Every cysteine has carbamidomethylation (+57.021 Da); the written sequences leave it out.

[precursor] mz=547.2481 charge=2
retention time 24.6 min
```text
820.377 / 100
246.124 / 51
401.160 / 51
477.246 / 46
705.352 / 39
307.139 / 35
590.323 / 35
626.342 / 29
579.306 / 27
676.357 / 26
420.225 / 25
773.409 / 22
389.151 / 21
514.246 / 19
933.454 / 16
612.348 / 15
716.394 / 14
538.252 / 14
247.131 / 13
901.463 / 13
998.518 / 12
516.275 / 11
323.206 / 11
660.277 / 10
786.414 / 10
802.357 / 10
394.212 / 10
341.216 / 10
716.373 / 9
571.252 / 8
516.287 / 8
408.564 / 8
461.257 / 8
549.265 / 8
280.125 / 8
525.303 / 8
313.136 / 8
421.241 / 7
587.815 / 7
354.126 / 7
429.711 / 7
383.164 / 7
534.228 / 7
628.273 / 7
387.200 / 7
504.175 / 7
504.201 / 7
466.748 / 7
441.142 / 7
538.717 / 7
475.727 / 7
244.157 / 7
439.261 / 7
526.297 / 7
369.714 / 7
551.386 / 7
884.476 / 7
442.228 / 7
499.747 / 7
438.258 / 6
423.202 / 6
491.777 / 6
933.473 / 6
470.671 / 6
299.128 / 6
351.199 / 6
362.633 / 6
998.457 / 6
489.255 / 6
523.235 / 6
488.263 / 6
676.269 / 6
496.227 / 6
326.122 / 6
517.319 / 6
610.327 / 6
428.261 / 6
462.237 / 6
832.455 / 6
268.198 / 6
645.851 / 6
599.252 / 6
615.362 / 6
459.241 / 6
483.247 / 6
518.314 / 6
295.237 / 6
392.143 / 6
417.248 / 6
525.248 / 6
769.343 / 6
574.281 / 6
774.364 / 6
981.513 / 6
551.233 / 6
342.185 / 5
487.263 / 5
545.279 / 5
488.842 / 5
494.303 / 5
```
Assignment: CLN[Deamidated]DIGICK
Probability: 99%
Modified residues: deamidation on N3 | Calculated mass: 1092.4944 Da | Matched intensity: 35% | Cleavages seen: 7 of 8 | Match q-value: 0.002
Identified fragments:
y7 820.377
a2 246.124
y4 477.246
y6 705.352
y2 307.139
y5 590.323
y3 420.225
b3 389.151
prec-H2O^2 538.252
y7-H2O 802.357
b4 504.175
y8 933.473
b5-H2O 599.252
b7-H2O 769.343

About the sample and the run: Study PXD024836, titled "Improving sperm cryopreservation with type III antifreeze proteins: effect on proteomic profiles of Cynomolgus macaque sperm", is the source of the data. Recorded for this sample: organism: Macaca fascicularis; material: sperm. Enzyme: trypsin. These spectra were measured on timsTOF Pro.